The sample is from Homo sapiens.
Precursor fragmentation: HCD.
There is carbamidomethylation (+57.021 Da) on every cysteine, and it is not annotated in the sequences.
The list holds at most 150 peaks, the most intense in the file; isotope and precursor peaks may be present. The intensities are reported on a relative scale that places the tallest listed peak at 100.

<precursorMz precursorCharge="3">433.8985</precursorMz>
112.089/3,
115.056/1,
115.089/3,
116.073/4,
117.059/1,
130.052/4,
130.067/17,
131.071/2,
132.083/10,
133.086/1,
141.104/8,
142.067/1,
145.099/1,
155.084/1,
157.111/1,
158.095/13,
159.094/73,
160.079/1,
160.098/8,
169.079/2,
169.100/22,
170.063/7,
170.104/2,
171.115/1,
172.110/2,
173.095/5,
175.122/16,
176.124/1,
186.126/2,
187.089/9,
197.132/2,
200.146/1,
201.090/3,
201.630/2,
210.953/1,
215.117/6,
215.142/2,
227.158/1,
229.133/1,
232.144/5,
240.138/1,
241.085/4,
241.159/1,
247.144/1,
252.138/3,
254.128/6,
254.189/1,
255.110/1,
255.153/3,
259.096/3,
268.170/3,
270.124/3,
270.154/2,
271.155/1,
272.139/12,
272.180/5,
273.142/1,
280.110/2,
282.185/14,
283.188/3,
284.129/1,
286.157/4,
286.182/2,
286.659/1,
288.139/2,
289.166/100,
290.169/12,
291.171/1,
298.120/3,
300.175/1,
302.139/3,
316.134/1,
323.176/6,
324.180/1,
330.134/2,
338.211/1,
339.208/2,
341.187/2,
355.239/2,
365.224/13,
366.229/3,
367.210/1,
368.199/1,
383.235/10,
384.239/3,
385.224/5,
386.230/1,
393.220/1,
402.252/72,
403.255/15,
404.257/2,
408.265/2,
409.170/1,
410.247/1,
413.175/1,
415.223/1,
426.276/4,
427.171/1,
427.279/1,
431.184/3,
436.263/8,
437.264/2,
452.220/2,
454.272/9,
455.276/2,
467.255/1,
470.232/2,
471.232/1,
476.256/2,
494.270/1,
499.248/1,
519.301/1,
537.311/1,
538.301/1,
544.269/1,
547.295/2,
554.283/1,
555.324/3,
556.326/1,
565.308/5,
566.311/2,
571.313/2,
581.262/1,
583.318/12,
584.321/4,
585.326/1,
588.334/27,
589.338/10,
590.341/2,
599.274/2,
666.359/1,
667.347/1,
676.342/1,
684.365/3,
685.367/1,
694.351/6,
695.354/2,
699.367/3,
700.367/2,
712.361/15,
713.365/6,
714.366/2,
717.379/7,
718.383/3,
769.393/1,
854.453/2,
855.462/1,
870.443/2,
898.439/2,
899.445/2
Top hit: PALTAEEWLGGR 99%
Formula: C58H90N16O18
Mass error: +9.0 ppm
Explained intensity: 82%
Cleavages seen: 10 of 11
Taxon: Homo sapiens
Measured neutral mass: 1298.674 Da
Ions assigned: {"112.089": "imm. R-NH3", "141.104": "a(2)", "145.099": "internal TA-CO", "155.084": "internal TA-H2O", "157.111": "y(1)-H2O", "158.095": "y(1)-NH3", "159.094": "imm. W", "160.098": "imm. W iso1", "169.100": "b(2)", "170.104": "b(2) iso1", "171.115": "internal LG", "173.095": "internal TA", "175.122": "y(1)", "176.124": "y(1) iso1", "197.132": "internal LT-H2O", "201.090": "internal AE", "201.630": "y(4) 2+", "215.117": "y(2)-NH3", "215.142": "internal LT", "232.144": "y(2)", "241.085": "internal EE-H2O", "254.189": "a(3)", "259.096": "internal EE", "268.170": "internal ALT-H2O", "271.155": "y(3)-H2O", "272.139": "y(3)-NH3", "272.180": "internal WL-CO", "273.142": "y(3)-NH3 iso1", "282.185": "b(3)", "283.188": "b(3) iso1", "284.129": "internal TAE-H2O", "286.157": "y(5)-NH3 2+", "286.182": "internal ALT", "286.659": "y(5)-NH3 2+ iso1", "288.139": "internal EW-CO", "289.166": "y(3)", "290.169": "y(3) iso1", "291.171": "y(3) iso2", "298.120": "internal EW-H2O", "300.175": "internal WL", "302.139": "internal TAE", "316.134": "internal EW", "330.134": "internal AEE", "355.239": "a(4)", "365.224": "b(4)-H2O", "366.229": "b(4)-H2O iso1", "383.235": "b(4)", "384.239": "y(4)-H2O", "385.224": "y(4)-NH3", "386.230": "y(4)-NH3 iso1", "402.252": "y(4)", "403.255": "y(4) iso1", "404.257": "y(4) iso2", "415.223": "internal LTAE", "426.276": "a(5)", "427.279": "a(5) iso1", "431.184": "internal TAEE", "436.263": "b(5)-H2O", "437.264": "b(5)-H2O iso1", "454.272": "b(5)", "455.276": "b(5) iso1", "555.324": "a(6)", "556.326": "a(6) iso1", "565.308": "b(6)-H2O", "566.311": "b(6)-H2O iso1", "571.313": "y(5)-NH3", "583.318": "b(6)", "584.321": "b(6) iso1", "585.326": "b(6) iso2", "588.334": "y(5)", "589.338": "y(5) iso1", "590.341": "y(5) iso2", "684.365": "a(7)", "685.367": "a(7) iso1", "694.351": "b(7)-H2O", "695.354": "b(7)-H2O iso1", "699.367": "y(6)-H2O", "700.367": "y(6)-H2O iso1", "712.361": "b(7)", "713.365": "b(7) iso1", "714.366": "b(7) iso2", "717.379": "y(6)", "718.383": "y(6) iso1", "870.443": "a(8)", "898.439": "b(8)", "899.445": "b(8) iso1"}